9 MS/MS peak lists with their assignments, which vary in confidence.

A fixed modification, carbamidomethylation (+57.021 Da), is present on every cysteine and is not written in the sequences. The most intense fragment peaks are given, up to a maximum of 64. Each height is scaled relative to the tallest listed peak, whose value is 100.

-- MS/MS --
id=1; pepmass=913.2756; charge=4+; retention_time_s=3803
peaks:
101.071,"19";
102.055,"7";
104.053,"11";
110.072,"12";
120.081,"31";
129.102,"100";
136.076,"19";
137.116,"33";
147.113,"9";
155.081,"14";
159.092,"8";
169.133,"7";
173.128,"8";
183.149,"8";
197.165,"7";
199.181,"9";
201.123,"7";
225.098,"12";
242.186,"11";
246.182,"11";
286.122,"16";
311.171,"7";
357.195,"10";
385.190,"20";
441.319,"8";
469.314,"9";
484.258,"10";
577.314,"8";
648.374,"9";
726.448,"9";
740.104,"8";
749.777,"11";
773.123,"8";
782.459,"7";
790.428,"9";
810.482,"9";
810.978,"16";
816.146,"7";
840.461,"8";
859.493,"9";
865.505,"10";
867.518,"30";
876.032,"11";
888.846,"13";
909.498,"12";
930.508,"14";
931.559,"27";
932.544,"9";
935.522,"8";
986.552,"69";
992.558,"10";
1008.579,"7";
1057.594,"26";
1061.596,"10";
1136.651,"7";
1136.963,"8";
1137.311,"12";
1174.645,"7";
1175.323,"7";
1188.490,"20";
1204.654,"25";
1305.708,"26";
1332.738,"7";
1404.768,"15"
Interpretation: KIGGIGTVPVGRVETGVLKPGMVVTFAPVNVTTEVK, 90%
Calculated mass: 3649.0641 Da; Error: +2.5 ppm; Bond coverage: 17 of 35
Marked peaks: 129.102 y_1-H2O | 986.552 y_9 | 120.081 F immonium | 867.518 b_18 2+ | 931.559 b_19 2+ | 1305.708 y_12 | 1057.594 y_10 | 1204.654 y_11 | 385.190 internal-PGMV | 810.978 b_17 2+ | 286.122 internal-PGM | 1404.768 y_13 | 155.081 internal-PG | 888.846 b_27 3+ | 242.186 b_2 | 246.182 y_2 | 104.053 M immonium | 484.258 internal-PGMVV | 469.314 b_5 | 790.428 y_7 | 726.448 b_8 | 147.113 y_1 | 441.319 a_5 | 577.314 y_5 | 173.128 internal-TV-CO | 1136.963 y_34 3+ | 782.459 b_24 3+ | 311.171 internal-PVN | 1008.579 y_29 3+ | 102.055 E immonium | 1174.645 y_35 3+ | 816.146 b_25 3+ | 201.123 internal-TV

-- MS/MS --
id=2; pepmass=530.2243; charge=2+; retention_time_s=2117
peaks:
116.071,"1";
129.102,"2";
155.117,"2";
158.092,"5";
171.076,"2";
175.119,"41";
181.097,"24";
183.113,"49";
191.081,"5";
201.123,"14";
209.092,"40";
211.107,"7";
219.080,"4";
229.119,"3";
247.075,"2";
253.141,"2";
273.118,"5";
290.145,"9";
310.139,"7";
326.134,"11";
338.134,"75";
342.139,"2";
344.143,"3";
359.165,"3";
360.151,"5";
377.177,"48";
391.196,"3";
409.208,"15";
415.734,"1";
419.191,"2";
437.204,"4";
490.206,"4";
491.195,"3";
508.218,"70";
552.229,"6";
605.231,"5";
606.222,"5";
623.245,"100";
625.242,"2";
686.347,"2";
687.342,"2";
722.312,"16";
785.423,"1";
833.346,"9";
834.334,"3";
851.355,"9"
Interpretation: (pyro)-QPEVDMSDR, 99%
Calculated mass: 1058.4339 Da; Error: +0.2 ppm; Bond coverage: 7 of 8
Marked peaks: 623.245 y_5 | 338.134 b_3 | 508.218 y_4 | 377.177 y_3 | 175.119 y_1 | 209.092 b_2 | 181.097 a_2 | 722.312 y_6 | 409.208 a_4 | 201.123 internal-EV-CO | 326.134 internal-EVD-H2O | 290.145 y_2 | 833.346 y_7-H2O | 851.355 y_7 | 211.107 internal-EV-H2O | 310.139 a_3 | 552.229 b_5 | 605.231 y_5-H2O | 360.151 y_3-NH3 | 606.222 y_5-NH3 | 273.118 y_2-NH3 | 158.092 y_1-NH3 | 191.081 b_2-H2O | 437.204 b_4 | 490.206 y_4-H2O | 219.080 internal-MS | 229.119 internal-EV | 834.334 y_7-NH3 | 344.143 internal-EVD | 359.165 y_3-H2O | 491.195 y_4-NH3 | 419.191 b_4-H2O | 247.075 internal-DM

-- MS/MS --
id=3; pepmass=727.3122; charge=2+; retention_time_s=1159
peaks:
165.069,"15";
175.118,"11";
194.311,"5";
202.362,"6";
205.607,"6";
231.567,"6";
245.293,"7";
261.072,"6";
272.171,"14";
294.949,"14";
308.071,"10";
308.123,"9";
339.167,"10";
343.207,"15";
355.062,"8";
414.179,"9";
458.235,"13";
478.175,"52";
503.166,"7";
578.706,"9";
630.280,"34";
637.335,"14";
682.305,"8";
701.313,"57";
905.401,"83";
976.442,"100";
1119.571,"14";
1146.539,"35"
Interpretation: (ac)-M(ox)CKAGFAGDDAPR, 95% / M(ox)CK(ac)AGFAGDDAPR, 5%
Calculated mass: 1452.6126 Da; Error: -1.9 ppm; Bond coverage: 8 of 12
Marked peaks (best match): 976.442 y_10 | 905.401 y_9 | 701.313 y_7 | 478.175 b_3 | 630.280 y_6 | 343.207 y_3 | 272.171 y_2 | 458.235 y_4 | 175.118 y_1 | 414.179 b_3-CH4SO

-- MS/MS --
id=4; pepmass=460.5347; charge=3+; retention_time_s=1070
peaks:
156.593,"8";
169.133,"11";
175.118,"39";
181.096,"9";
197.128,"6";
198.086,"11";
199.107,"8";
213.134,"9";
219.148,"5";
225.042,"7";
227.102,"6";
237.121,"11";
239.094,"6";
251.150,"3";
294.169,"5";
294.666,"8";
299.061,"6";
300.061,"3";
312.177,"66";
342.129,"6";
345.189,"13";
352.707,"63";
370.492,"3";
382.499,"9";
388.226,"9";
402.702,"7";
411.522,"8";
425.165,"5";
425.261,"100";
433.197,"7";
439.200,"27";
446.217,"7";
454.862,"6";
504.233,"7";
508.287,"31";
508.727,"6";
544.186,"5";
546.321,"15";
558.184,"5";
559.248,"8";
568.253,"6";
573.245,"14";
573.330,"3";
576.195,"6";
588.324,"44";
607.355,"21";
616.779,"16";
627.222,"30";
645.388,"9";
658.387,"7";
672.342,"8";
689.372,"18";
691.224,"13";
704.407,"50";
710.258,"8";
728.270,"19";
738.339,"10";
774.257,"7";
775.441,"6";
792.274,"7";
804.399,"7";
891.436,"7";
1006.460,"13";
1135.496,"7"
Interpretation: M(ox)PEDSDTYLHR, 99%
Calculated mass: 1378.5823 Da; Error: -0.0 ppm; Bond coverage: 10 of 10
Marked peaks: 425.261 y_3 | 312.177 y_2 | 588.324 y_4 | 175.118 y_1 | 627.222 b_6-CH4SO | 439.200 precursor-CH4SO 3+ | 728.270 b_7-CH4SO | 689.372 y_5 | 616.779 y_10 2+ | 691.224 b_6 | 1006.460 y_8 | 345.189 y_5 2+ | 181.096 b_2-CH4SO | 213.134 y_3 2+ | 559.248 y_9-H2O 2+ | 672.342 y_5-NH3 | 294.666 y_4 2+ | 199.107 internal-PE-CO | 411.522 y_10 3+ | 156.593 y_2 2+ | 446.217 y_7 2+ | 804.399 y_6 | 792.274 b_7 | 774.257 b_7-H2O | 1135.496 y_9 | 402.702 y_6 2+ | 891.436 y_7 | 227.102 internal-PE | 342.129 internal-PED | 576.195 b_5 | 454.862 precursor-NH3 3+ | 568.253 y_9 2+ | 558.184 b_5-H2O | 544.186 internal-PEDSD | 425.165 b_4-CH4SO | 294.169 y_2-H2O | 251.150 internal-LH

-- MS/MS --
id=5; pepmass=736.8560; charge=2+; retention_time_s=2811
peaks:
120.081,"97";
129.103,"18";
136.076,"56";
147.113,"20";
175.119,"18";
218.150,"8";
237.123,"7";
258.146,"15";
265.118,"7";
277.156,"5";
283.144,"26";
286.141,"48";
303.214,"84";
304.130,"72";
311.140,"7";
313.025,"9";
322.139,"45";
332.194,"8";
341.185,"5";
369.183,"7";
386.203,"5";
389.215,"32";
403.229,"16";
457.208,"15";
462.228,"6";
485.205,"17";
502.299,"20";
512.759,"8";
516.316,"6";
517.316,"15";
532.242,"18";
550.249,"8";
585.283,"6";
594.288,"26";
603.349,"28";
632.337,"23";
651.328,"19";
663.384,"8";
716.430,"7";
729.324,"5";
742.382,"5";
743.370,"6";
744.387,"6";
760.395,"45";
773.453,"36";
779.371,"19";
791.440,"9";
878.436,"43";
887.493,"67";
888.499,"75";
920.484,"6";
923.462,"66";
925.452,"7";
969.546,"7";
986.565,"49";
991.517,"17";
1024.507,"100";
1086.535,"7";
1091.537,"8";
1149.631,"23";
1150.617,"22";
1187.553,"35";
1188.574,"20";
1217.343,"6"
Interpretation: GDIYTYQDVDKR, 99%
Calculated mass: 1471.6943 Da; Error: +2.1 ppm; Bond coverage: 8 of 11
Marked peaks: 1024.507 y_8 | 303.214 y_2 | 923.462 y_7 | 136.076 Y immonium | 286.141 b_3 | 760.395 y_6 | 594.288 y_9 2+ | 632.337 y_5 | 532.242 b_5-H2O | 175.119 y_1 | 517.316 y_4 | 258.146 a_3 | 512.759 y_8 2+ | 550.249 b_5 | 585.283 y_9-H2O 2+ | 743.370 y_6-NH3 | 462.228 y_7 2+ | 742.382 y_6-H2O

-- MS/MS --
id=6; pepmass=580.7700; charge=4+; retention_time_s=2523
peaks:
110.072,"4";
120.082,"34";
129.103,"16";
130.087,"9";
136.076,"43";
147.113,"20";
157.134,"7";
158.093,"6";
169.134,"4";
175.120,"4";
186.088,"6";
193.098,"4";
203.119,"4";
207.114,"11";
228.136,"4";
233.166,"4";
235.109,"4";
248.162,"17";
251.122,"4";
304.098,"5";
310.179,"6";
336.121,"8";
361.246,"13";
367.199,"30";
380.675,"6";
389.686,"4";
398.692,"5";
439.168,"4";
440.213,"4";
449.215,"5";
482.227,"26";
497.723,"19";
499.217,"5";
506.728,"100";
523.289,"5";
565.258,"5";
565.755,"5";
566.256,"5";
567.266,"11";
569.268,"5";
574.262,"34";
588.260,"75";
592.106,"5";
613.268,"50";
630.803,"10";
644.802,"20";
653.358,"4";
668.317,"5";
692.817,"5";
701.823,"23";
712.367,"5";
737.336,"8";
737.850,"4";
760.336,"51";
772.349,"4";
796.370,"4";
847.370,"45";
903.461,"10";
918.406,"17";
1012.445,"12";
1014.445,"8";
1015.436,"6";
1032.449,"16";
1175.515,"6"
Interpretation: KRSGHTQ(deam)TDYINASFMDGYK, 65% / KRSGHTQTDYINASFMDGYK picked at isotope +1, 25%
Marked peaks (best match): 760.336 y_6 | 613.268 y_5 | 847.370 y_7 | 136.076 Y immonium | 120.082 F immonium | 367.199 y_3 | 482.227 y_4 | 147.113 y_1 | 918.406 y_8 | 129.103 y_1-H2O | 1032.449 y_9 | 207.114 internal-SF-CO | 130.087 y_1-NH3 | 1014.445 y_9-H2O | 336.121 internal-DGY | 380.675 y_6 2+ | 310.179 y_2 | 186.088 internal-NA | 158.093 internal-NA-CO | 304.098 internal-MDG | 228.136 internal-IN | 110.072 H immonium | 235.109 internal-SF

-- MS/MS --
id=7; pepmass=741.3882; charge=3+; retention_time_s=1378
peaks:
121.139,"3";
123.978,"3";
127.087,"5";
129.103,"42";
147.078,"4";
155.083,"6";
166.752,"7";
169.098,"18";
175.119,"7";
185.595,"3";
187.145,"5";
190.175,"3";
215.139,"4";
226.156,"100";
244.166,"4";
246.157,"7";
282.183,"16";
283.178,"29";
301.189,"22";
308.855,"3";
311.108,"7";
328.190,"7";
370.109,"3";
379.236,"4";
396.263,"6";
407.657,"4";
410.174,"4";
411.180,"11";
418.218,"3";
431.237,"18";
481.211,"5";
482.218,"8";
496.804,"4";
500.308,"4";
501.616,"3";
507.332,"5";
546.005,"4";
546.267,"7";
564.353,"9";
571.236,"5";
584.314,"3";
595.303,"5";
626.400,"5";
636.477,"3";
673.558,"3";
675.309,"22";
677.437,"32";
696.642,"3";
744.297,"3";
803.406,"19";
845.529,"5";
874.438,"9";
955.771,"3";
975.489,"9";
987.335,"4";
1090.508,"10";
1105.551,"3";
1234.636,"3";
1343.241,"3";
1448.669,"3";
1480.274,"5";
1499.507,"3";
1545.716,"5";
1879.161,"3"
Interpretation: LGPKPALPAGTEDTAKEDAANR, 99%
Calculated mass: 2221.1339 Da; Error: +4.0 ppm; Bond coverage: 13 of 21
Marked peaks: 677.437 b_7 | 283.178 internal-GPK | 675.309 y_6 | 301.189 internal-TAK | 803.406 y_7 | 431.237 y_4 | 282.183 internal-PAL | 1090.508 y_10 | 975.489 y_9 | 874.438 y_8 | 564.353 b_6 | 546.267 y_5 | 175.119 y_1 | 396.263 b_4 | 845.529 b_9 | 571.236 internal-PAGTED | 507.332 internal-PKPAL | 1545.716 y_15 | 379.236 b_4-NH3 | 1448.669 y_14

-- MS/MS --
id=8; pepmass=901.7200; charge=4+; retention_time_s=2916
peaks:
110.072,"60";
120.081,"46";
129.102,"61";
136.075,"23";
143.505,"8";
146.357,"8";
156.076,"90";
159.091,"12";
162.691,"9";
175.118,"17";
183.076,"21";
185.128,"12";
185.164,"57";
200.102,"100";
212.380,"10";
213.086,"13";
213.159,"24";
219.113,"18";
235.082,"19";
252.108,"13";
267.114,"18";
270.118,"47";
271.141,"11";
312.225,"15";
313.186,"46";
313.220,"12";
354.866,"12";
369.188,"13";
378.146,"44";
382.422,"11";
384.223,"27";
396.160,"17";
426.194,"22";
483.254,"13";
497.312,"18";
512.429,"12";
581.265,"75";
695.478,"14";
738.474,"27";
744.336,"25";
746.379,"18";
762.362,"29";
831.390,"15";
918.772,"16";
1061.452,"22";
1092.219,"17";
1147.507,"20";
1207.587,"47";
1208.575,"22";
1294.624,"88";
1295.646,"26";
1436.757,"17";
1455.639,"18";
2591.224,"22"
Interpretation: AQIALKLGVTANDVKNVIIWGNHSSTQYPDVNH picked at isotope +1, 85%
Calculated mass: 3601.8641 Da; Bond coverage: 12 of 32
Marked peaks: 200.102 b_2 | 156.076 y_1 | 581.265 y_5 | 110.072 H immonium | 185.164 internal-VI-CO | 270.118 y_2 | 313.186 b_3 | 384.223 b_4 | 738.474 b_7 | 744.336 y_6 | 213.159 internal-VI | 136.075 Y immonium | 2591.224 y_23-NH3 | 426.194 internal-PDVN | 183.076 b_2-NH3 | 1147.507 y_10 | 497.312 b_5 | 1455.639 y_13 | 396.160 internal-GNHS | 213.086 internal-PD | 369.188 y_3 | 252.108 y_2-H2O | 313.220 internal-ALK | 185.128 internal-IA | 159.091 W immonium

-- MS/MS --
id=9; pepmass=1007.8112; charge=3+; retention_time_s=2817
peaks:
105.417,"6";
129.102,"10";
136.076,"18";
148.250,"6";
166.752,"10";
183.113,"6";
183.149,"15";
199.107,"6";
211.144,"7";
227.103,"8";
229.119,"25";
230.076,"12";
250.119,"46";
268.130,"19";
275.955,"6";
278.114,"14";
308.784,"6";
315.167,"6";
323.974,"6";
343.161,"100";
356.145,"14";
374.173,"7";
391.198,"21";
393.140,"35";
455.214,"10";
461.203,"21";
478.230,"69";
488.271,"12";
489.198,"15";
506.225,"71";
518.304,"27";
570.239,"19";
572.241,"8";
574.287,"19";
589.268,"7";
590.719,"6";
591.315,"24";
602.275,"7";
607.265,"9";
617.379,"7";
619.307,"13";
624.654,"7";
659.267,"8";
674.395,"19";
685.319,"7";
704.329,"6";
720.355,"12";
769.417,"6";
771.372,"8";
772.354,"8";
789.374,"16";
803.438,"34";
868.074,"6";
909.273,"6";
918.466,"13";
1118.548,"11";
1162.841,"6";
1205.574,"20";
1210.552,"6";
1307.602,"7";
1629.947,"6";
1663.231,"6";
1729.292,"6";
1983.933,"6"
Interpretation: LDNYLTSPLPEEVDETSAEDEGVSQRK, 90%
Calculated mass: 3020.4098 Da; Error: +0.6 ppm; Bond coverage: 12 of 26
Marked peaks: 343.161 b_3 | 506.225 b_4 | 478.230 a_4 | 250.119 internal-NY-CO | 393.140 internal-DNY | 803.438 y_7 | 518.304 y_4 | 229.119 b_2 | 591.315 a_5 | 391.198 internal-NYL | 1205.574 y_11 | 674.395 y_6 | 570.239 internal-PEEVD | 136.076 Y immonium | 789.374 b_7-H2O | 489.198 b_4-NH3 | 183.149 internal-PL-CO | 278.114 internal-NY | 356.145 internal-PEE | 918.466 y_8 | 619.307 b_5 | 230.076 internal-DN | 720.355 b_6 | 1118.548 y_10 | 455.214 internal-PEEV | 129.102 y_1-H2O | 227.103 internal-PE | 617.379 y_5 | 211.144 internal-PL | 315.167 a_3 | 199.107 internal-PE-CO

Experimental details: Origin (species): Homo sapiens. The spectra were recorded with HCD fragmentation.